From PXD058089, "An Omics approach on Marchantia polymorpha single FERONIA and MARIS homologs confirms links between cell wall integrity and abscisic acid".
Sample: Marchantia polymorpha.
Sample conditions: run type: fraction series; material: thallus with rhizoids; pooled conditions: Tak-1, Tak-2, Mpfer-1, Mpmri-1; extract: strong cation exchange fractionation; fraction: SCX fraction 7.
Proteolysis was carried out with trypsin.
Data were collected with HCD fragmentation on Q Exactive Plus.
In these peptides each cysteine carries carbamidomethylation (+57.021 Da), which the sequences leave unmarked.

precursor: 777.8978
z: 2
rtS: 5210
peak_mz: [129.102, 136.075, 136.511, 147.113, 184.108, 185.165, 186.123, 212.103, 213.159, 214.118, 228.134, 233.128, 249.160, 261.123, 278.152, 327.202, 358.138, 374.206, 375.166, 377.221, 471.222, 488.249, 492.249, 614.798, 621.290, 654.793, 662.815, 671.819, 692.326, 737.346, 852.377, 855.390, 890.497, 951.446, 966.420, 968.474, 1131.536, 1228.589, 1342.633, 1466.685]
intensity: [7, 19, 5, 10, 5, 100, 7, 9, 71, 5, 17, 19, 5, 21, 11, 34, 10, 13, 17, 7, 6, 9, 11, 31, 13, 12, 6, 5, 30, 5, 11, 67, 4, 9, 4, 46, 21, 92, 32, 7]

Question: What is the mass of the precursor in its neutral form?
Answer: Subtract 1.00728 from the m/z and multiply the result by 2: 1553.781 Da.

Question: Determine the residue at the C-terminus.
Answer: K, lysine.

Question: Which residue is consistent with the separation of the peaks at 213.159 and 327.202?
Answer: The spacing comes out at 114.043. That corresponds to asparagine (N), residue mass 114.043.

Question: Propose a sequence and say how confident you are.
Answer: VINPYLYAEDVMK
Confidence: high, 99%

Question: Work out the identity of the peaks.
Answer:
m/z 129.102: y1-H2O
m/z 136.075: Y immonium
m/z 147.113: y1
m/z 184.108: internal-NP-CO
m/z 185.165: a2
m/z 212.103: internal-NP
m/z 213.159: b2
m/z 228.134: internal-IN
m/z 261.123: y2-NH3
m/z 278.152: y2
m/z 327.202: b3
m/z 374.206: internal-PYL
m/z 375.166: internal-NPY
m/z 377.221: y3
m/z 488.249: internal-INPY
m/z 492.249: y4
m/z 614.798: y10++
m/z 621.290: y5
m/z 662.815: y11-H2O++
m/z 671.819: y11++
m/z 692.326: y6
m/z 737.346: internal-PYLYAE
m/z 855.390: y7
m/z 951.446: y8-NH3
m/z 968.474: y8
m/z 1131.536: y9
m/z 1228.589: y10
m/z 1342.633: y11

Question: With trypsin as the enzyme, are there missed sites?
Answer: None were missed.

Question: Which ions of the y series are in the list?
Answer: y1, y2, y3, y4, y5, y6, y7, y8, y9, y10 and y11.